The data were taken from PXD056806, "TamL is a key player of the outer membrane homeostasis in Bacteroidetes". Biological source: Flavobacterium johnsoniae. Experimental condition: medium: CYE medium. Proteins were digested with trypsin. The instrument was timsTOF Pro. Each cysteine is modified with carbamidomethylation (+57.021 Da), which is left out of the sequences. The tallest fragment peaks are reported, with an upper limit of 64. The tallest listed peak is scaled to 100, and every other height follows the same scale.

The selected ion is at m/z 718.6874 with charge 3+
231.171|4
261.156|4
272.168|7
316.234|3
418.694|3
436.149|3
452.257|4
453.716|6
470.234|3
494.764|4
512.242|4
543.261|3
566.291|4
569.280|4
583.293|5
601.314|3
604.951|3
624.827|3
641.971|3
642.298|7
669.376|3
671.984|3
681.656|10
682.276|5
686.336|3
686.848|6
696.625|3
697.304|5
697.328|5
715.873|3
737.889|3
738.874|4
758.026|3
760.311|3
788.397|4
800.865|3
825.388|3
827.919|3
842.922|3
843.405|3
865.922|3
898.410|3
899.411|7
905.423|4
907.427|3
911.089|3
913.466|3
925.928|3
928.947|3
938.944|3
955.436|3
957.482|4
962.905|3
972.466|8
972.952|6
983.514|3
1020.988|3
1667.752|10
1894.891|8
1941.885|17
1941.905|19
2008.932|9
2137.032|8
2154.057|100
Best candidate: IVEQGTHEELIAHN(+0.98)GTYNK (moderate)
Observed mass: 2153.040 Da
Ions assigned: 261.156 [y2+] | 452.257 [b4-H2O+] | 512.242 [b9++] | 566.291 [y10++] | 604.951 [y16+++] | 686.336 [y12-H2O++] | 697.304 [y6+] | 865.922 [b16++] | 898.410 [y16-NH3++] | 905.423 [y8+] | 938.944 [b17-NH3++] | 1020.988 [y18++] | 1667.752 [y15-NH3+] | 1941.885 [y17+] | 2154.057 [precursor+]